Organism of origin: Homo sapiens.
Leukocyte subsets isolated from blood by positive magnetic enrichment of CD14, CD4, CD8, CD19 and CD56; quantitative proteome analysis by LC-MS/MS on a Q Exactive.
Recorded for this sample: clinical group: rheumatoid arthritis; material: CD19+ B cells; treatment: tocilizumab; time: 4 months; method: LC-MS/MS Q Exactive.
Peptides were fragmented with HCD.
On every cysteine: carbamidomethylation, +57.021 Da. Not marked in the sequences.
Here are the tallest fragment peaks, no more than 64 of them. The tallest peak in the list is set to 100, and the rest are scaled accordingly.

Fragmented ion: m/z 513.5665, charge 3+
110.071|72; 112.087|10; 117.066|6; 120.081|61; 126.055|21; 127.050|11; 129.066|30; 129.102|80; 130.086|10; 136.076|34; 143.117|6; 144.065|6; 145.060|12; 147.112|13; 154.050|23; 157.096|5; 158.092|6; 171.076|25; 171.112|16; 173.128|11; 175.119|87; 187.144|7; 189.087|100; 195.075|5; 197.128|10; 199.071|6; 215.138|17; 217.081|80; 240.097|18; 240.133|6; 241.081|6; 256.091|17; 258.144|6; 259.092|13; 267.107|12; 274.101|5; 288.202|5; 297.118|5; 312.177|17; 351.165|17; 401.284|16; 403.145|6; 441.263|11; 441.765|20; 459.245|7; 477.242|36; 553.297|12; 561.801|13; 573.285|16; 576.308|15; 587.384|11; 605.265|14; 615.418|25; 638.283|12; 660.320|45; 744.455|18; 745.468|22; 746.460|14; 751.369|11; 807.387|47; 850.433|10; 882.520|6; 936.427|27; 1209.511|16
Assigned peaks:
175.119 → y1
312.177 → y2
459.245 → y3
573.285 → y4
660.320 → y5
807.387 → y6
936.427 → y7
1209.511 → y10
605.265 → y10 2+
217.081 → b2
158.092 → y1-NH3
199.071 → b2-H2O
189.087 → a2
117.066 → GS-CO internal
127.050 → GS-H2O internal
143.117 → IG-CO internal
145.060 → GS internal
171.112 → IG internal
240.133 → IGS-H2O internal
241.081 → EE-H2O internal
256.091 → GSE-H2O internal
258.144 → IGS internal
259.092 → EE internal
274.101 → GSE internal
403.145 → GSEE internal
110.071 → imm H
112.087 → imm R-NH3
120.081 → imm F
Peptide matches:
1. SEIGSEEFSNFHR (confidence 99%)
Formula: C66H95N19O24
Calculated monoisotopic mass: 1537.6797 Da
Share of listed intensity explained: 54%
Bond coverage: 9 of 12
Taxon: Homo sapiens
Residues the ladder does not order: S1-E2, G4-E6